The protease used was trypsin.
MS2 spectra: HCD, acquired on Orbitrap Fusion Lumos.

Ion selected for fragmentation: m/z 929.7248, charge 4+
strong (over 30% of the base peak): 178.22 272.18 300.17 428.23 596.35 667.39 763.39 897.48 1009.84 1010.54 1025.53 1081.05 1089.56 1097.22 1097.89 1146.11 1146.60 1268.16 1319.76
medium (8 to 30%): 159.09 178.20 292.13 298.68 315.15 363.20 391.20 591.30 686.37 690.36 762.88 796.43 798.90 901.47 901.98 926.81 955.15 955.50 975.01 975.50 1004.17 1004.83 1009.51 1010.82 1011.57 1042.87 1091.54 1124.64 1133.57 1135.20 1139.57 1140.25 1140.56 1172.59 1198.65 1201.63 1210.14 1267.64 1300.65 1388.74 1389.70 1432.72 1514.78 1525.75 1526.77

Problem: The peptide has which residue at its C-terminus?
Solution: The residue is arginine (R).

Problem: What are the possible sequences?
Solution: {"IWQYVYSK[+114.0429]DQLQTFSEEHPVLLTEAPLNPR": "99%"}

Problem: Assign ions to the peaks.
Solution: imm W 159.09 | y2 272.18 | internal QY 292.13 | y5(2+) 298.68 | b2 300.17 | internal WQ 315.15 | internal QYV 391.20 | b3 428.23 | b4 591.30 | y5 596.35 | y6 667.39 | b5 690.36 | y7 796.43 | y8 897.48 | y16(2+) 901.47 | y16(2+)+i 901.98 | y24(3+) 955.15 | y17(2+) 975.01 | y17(2+)+i 975.50 | y25(3+) 1009.51 | y25(3+)+i 1009.84 | y18(2+) 1025.53 | y19-NH3(2+) 1081.05 | y19(2+) 1089.56 | y28(3+) 1139.57 | y20(2+) 1146.11 | y21-NH3(2+) 1201.63 | y21(2+) 1210.14 | y22(2+) 1267.64 | y12 1319.76 | y23(2+) 1388.74

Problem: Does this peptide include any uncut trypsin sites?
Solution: Count: 0.

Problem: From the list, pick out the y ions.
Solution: y2, y5, y6, y7, y8, y12, y16, y17, y18, y19, y20, y21, y22, y23, y24, y25 and y28.

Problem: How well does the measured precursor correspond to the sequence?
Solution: Since the calculated m/z is 929.7243, the error works out to +0.5 ppm.